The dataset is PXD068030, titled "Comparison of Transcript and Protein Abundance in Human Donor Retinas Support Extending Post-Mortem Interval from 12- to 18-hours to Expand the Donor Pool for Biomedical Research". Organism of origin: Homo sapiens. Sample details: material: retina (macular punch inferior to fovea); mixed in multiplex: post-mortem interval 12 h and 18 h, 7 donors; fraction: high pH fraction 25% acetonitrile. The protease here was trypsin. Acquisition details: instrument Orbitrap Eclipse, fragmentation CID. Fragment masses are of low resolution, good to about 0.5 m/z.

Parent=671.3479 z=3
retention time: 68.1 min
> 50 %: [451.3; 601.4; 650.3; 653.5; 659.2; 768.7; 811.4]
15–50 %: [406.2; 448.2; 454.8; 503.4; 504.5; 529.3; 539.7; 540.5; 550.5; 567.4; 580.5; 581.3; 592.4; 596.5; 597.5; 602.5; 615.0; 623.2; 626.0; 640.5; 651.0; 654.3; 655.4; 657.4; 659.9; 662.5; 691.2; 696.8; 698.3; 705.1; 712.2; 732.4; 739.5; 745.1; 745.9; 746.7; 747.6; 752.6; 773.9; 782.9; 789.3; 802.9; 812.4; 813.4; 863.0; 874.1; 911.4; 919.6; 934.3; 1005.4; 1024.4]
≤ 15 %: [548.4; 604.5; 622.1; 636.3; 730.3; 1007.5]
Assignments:
  448.2 y(3) +C[+57.0215]IR
  691.2 y(5) +DQ
  934.3 y(7) +DQ
  1005.4 y(8) +A
  503.4 y(8)²⁺
  601.4 y(10)²⁺ +PV
  567.4 b(2) +[+304.2071]-YV
  698.3 b(3) +M
  811.4 b(4) +L
  1007.5 b(6) +PV
  539.7 b(7)²⁺ +A
  782.9 b(11)²⁺
  863.0 b(12)²⁺ +C[+57.0215]
  919.6 b(13)²⁺ +I
  773.9 b(11)-H2O²⁺
  812.4 b(4)+i
Candidate peptides:
1. [+304.2071]-YVMLPVADQDQC[+57.0215]IR [confident, 99%]
Elemental formula: C81[13C]7H143N21[15N]2O26S2 | Mass error: +1.3 ppm | Matched intensity: 30% | Bonds covered: 9 of 13 | Protein: Haptoglobin (HP, P00738) | Species: Homo sapiens | Precursor neutral mass: 2011.022 Da